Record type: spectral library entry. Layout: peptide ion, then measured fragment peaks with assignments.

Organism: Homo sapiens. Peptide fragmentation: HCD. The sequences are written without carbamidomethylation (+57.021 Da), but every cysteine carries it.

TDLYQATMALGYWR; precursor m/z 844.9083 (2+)
1068.530; 1.00 = y9+
1196.588; 0.80 = y10+
997.488; 0.79 = y8+
330.167; 0.55 = b3+
581.283; 0.50 = y4+
217.082; 0.48 = b2+
765.403; 0.46 = y6+
896.451; 0.40 = y7+
694.365; 0.28 = y5+
136.076; 0.28 = immonium Y
120.081; 0.27
1165.634; 0.26
1359.649; 0.21 = y11+
361.200; 0.21 = y2+
1179.567; 0.19 = y10-NH3+
175.119; 0.18 = y1+
510.295; 0.18
940.523; 0.18
827.434; 0.15
143.118; 0.15 = int LG-CO
556.308; 0.15
129.103; 0.14
1178.601; 0.14
1016.587; 0.14
292.128; 0.13 = int YQ
171.113; 0.13 = int LG
226.118; 0.08
1017.568; 0.08
201.124; 0.08
228.134; 0.07
728.440; 0.07
249.160; 0.07 = int LY-CO
524.259; 0.06 = y3+
1148.661; 0.06
1036.584; 0.06
870.518; 0.06
1163.521; 0.06
1035.568; 0.06
1002.575; 0.06
1050.512; 0.06 = y9-H2O+
159.092; 0.06 = immonium W
482.301; 0.06
871.505; 0.06
858.463; 0.06
777.459; 0.06
298.141; 0.05
447.226; 0.05
1045.527; 0.05
302.172; 0.05 = a3+
493.232; 0.05 = b4+
716.419; 0.05
1125.560; 0.05
277.155; 0.05 = int LY
183.150; 0.05
181.097; 0.05
799.496; 0.05
713.385; 0.05
147.113; 0.05
185.129; 0.05 = int AL
735.889; 0.05
283.139; 0.05
405.218; 0.05
1081.628; 0.05
526.282; 0.05
Estimated probability: 99%